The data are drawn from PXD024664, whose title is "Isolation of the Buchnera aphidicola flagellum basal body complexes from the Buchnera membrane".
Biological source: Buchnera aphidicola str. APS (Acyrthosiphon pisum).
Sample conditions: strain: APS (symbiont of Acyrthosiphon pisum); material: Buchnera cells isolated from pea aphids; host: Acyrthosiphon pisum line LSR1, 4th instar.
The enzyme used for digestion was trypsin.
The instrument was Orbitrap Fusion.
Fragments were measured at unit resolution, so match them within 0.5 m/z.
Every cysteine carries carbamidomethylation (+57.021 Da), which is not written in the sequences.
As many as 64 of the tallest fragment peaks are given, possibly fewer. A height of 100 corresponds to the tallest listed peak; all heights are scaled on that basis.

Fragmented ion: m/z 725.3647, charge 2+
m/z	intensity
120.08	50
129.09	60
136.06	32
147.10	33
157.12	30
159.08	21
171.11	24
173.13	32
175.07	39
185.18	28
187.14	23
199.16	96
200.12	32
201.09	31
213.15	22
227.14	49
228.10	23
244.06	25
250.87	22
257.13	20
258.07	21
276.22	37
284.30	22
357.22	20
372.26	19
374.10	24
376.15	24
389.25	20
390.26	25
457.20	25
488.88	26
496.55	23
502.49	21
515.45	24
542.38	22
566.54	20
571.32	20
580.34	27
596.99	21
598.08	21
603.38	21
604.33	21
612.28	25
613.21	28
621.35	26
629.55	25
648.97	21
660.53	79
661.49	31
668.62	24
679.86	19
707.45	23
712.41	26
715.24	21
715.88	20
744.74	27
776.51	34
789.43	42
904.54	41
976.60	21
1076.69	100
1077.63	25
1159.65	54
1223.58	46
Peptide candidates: {"IIM(ox)GDDEGTLITR": 0.99}
Mods: oxidation on M3
Calculated mass: 1448.7181 Da
Intensity explained: 38%
Bonds covered: 10 of 12
Protein match: Uridylate kinase (pyrH, P57327)
Measured neutral mass: 1448.715 Da
Peaks accounted for:
1076.69,y10+
199.16,a2+
660.53,y6+
227.14,b2+
1223.58,y11+
789.43,y7+
904.54,y8+
175.07,y1+
276.22,y2+
661.49,y6+ M+1
157.12,y1-H2O+
612.28,y11++
1077.63,y10+ M+1
374.10,b3+
603.38,y5+
502.49,y4+
389.25,y3+
372.26,y3-NH3+